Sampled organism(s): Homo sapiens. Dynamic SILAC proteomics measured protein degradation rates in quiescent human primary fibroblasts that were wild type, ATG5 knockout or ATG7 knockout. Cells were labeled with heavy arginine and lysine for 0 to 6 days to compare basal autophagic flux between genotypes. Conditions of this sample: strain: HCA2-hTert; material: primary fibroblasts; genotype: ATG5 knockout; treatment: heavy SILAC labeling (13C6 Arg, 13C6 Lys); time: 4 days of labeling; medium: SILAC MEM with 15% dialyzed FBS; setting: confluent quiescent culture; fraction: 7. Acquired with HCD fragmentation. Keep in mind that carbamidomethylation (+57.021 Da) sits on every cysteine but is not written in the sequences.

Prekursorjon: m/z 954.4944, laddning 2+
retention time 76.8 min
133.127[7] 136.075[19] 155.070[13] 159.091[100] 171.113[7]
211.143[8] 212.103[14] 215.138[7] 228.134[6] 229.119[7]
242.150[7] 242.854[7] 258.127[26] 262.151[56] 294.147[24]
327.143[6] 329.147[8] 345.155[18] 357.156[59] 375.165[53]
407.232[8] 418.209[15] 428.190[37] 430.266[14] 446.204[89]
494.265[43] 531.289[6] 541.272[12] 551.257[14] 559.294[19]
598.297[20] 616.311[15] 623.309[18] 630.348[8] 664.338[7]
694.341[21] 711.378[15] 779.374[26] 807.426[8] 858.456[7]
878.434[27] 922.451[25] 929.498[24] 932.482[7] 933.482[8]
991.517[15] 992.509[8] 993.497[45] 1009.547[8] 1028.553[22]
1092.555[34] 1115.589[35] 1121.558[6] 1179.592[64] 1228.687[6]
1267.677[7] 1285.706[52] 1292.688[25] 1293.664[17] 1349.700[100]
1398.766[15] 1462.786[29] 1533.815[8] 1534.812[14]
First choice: TSWAIGLSVADLAESIM[Oxidation]K
Posterior probability: 0.99
Other possibilities: n/a
Mods: oxidation on M17; Share of listed intensity explained: 75%; Bond coverage: 14 of 17; Protein: L-lactate dehydrogenase A chain (LDHA, P00338); Location: 248-265; Neutral mass: 1906.974 Da; Stretches of unproven order: T1-W3, M17-K18
Fragment annotation:
mz,ion
159.091,imm. W
1349.700,y13
446.204,b4
1179.592,y11
357.156,b3-H2O
375.165,b3
1285.706,y13-CH4SO
993.497,y9
494.265,y4
428.190,b4-H2O
1115.589,y11-CH4SO
1092.555,y10
1462.786,y14
1292.688,y12
922.451,y8
294.147,y2
929.498,y9-CH4SO
694.341,y6
598.297,b6-H2O
559.294,b5
623.309,y5
345.155,internal SWA
418.209,a4
711.378,b7-H2O
616.311,b6
430.266,y4-CH4SO
541.272,b5-H2O
807.426,y7
630.348,y6-CH4SO
407.232,y3
1533.815,y15
858.456,y8-CH4SO
171.113,internal IG
229.119,internal DL
242.150,internal AIG
1267.677,b13-H2O
531.289,a5
1228.687,y12-CH4SO
327.143,internal SWA-H2O